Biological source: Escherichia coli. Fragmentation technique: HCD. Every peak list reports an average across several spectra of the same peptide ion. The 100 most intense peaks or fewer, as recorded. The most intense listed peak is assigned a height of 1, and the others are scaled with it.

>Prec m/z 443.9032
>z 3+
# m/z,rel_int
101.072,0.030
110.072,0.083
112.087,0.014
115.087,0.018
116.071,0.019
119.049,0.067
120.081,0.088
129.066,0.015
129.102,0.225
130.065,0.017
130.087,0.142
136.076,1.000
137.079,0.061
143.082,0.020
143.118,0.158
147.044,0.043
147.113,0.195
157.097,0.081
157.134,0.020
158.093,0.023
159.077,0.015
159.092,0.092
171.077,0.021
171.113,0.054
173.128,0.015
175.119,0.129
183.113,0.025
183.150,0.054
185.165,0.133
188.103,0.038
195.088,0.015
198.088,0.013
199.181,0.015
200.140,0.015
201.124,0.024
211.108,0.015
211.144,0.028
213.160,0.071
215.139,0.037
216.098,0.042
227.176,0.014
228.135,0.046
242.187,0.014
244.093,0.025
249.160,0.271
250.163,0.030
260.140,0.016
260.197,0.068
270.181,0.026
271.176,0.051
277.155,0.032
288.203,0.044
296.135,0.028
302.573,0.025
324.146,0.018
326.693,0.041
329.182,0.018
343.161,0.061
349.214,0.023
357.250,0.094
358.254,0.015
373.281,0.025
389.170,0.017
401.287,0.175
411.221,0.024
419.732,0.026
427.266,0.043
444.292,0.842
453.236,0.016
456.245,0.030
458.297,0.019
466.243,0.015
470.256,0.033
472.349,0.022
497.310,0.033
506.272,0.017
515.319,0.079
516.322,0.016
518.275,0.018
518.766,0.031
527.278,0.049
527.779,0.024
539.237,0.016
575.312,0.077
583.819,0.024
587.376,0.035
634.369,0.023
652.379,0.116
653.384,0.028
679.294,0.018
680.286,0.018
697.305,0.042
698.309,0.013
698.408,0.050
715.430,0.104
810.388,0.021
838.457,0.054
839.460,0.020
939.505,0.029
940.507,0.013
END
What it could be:
1. YLNTWHGTPIK (0.99)
Modifications: none
Chemical formula: C63H92N16O16
Calculated mass: 1328.6877 Da
Intensity explained: 54%
Backbone bonds with an ion: 10 of 10
What each peak is:
147.113 y1
260.197 y2
357.250 y3
458.297 y4
515.319 y5
652.379 y6
326.693 y6²⁺
838.457 y7
419.732 y7²⁺
939.505 y8
470.256 y8²⁺
527.278 y9²⁺
583.819 y10²⁺
277.155 b2
129.102 y1-H2O
130.087 y1-NH3
242.187 y2-H2O
497.310 y5-H2O
634.369 y6-H2O
411.221 y7-NH3²⁺
518.275 y9-H2O²⁺
518.766 y9-NH3²⁺
575.312 y10-NH3²⁺
249.160 a2
159.077 internal GT
183.150 internal PI-CO
188.103 internal NT-CO
195.088 internal HG
198.088 internal NT-H2O
200.140 internal LN-CO
211.144 internal PI
216.098 internal NT
228.135 internal LN
296.135 internal HGT
324.146 internal WH
329.182 internal LNT
539.237 internal NTWH
110.072 immonium H
136.076 immonium Y
159.092 immonium W
137.079 immonium Y isotope
250.163 a2 isotope
358.254 y3 isotope
516.322 y5 isotope
527.779 y9²⁺ isotope
653.384 y6 isotope
839.460 y7 isotope
940.507 y8 isotope